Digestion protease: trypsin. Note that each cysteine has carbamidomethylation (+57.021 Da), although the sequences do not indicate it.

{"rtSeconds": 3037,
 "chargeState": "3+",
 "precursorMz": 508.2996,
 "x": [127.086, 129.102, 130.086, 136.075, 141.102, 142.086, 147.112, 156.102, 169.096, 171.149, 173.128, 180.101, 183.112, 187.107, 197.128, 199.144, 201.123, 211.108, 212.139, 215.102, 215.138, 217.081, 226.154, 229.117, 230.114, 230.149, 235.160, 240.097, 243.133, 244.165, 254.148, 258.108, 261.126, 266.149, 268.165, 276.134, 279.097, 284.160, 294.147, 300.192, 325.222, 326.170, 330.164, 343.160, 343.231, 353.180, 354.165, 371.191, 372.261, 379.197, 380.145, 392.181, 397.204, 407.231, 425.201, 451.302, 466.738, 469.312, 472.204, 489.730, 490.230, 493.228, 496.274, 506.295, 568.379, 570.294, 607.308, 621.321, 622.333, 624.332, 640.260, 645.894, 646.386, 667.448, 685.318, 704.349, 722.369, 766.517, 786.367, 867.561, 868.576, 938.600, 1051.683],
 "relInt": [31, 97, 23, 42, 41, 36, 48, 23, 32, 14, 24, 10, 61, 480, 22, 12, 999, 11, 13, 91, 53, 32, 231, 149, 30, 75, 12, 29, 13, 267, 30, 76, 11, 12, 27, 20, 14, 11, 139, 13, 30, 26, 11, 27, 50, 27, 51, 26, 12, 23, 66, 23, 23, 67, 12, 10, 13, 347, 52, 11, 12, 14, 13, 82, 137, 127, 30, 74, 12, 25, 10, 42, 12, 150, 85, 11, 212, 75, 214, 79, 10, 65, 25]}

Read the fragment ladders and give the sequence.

Since the precursor at m/z 508.2996 has charge 3+, its neutral mass is 1521.877 Da.

For the y series, read from the C-terminus and start from water plus a proton (19.018):
y1 147.112: +128.094 = K
y2 244.165: +97.053 = P
y3 372.261: +128.096 = K
y4 469.312: +97.051 = P
y5 568.379: +99.067 = V
y6 667.448: +99.069 = V
y7 766.517: +99.069 = V
y8 867.561: +101.044 = T
y9 938.600: +71.039 = A
y10 1051.683: +113.083 = L/I
Between the last y ion and the whole peptide (MH+): 471.20 = an unread stretch

b ladder, starting at 1.007 for a proton, read from the N-terminus:
b2 215.102: +214.095 = perhaps D + V (order unknown)
b3 343.160: +128.058 = Q
b4 472.204: +129.044 = E

Result: (214.095 Da)QELATVVVPKPK, incomplete where a mass is shown. Mass does not tell L from I, so L stands for either.

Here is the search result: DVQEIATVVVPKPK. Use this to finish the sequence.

The gap of 214.095 is DV, calculated 214.095.
Calculated mass 1521.877 Da; observed 1521.877 Da.

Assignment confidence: 99%
Assigned peaks: 147.112 (y1), 244.165 (y2), 372.261 (y3), 469.312 (y4), 235.160 (y4^2), 568.379 (y5), 667.448 (y6), 766.517 (y7), 867.561 (y8), 938.600 (y9), 1051.683 (y10), 215.102 (b2), 343.160 (b3), 472.204 (b4), 129.102 (y1-H2O), 130.086 (y1-NH3), 226.154 (y2-H2O), 451.302 (y4-H2O), 645.894 (y12-H2O^2), 646.386 (y12-NH3^2), 187.107 (a2), 300.192 (int TVV), 325.222 (int VPK), 353.180 (int QEI-H2O), 371.191 (int QEI)